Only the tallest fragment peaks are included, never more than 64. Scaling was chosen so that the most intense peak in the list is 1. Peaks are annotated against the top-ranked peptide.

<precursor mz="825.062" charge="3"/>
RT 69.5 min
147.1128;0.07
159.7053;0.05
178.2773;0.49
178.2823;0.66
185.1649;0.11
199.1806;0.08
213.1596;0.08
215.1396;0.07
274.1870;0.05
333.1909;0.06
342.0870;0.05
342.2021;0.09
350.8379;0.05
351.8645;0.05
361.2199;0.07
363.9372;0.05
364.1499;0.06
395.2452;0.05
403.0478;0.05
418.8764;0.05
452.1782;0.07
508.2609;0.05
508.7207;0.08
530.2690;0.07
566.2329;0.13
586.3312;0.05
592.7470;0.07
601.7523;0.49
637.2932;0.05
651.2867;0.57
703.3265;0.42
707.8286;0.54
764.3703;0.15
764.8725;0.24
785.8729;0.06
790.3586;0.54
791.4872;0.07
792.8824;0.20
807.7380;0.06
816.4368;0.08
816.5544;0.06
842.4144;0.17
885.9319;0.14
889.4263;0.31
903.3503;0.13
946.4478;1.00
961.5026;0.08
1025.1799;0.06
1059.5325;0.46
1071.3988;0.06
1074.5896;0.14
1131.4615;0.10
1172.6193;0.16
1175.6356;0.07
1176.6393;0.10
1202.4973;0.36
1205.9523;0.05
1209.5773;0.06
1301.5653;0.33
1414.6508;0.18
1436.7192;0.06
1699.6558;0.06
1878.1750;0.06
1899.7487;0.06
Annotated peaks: 147.11 (y1 +K), 703.33 (y6), 790.36 (y7 +S), 889.43 (y8 +V), 946.45 (y9 +G), 1059.53 (y10 +I), 530.27 (y10++), 1172.62 (y11 +I), 903.35 (b8), 452.18 (b8++), 508.72 (b9++ +L), 1131.46 (b10 +D), 566.23 (b10++), 1202.50 (b11 +A), 601.75 (b11++), 1301.57 (b12 +V), 651.29 (b12++), 1414.65 (b13 +I), 707.83 (b13++), 764.37 (b14++ +I), 792.88 (b15++ +G), 842.41 (b16++ +V), 885.93 (b17++ +S), 592.75 (b11-H2O++), 185.16 (internal VI-CO), 213.16 (internal VI), 364.15 (internal ESF), 764.87 (b14++ isotope)
Peptide matches:
#1 DSHESFAELDAVIIGVSPDSQEK [very strong]
PTMs: none
Formula: C106H165N27O41
Backbone bonds with an ion: 11 of 22
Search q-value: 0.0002
Source protein: Peroxiredoxin Bcp (ygaF, Q796Y8)
Residues: 54-76
Protein's organism: Bacillus subtilis
Residues the ladder does not order: D1-E8, P18-E22

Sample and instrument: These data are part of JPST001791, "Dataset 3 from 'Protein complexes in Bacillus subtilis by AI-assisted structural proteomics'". This sample is of Bacillus subtilis subsp. subtilis str. 168 origin. The sample: strain: 168; material: cells, soluble proteome; treatment: in-cell crosslinking with DSSO; extract: crosslinked peptides enriched by cation exchange and size exclusion chromatography. Digestion enzyme: trypsin. The spectra were recorded on Orbitrap Fusion Lumos.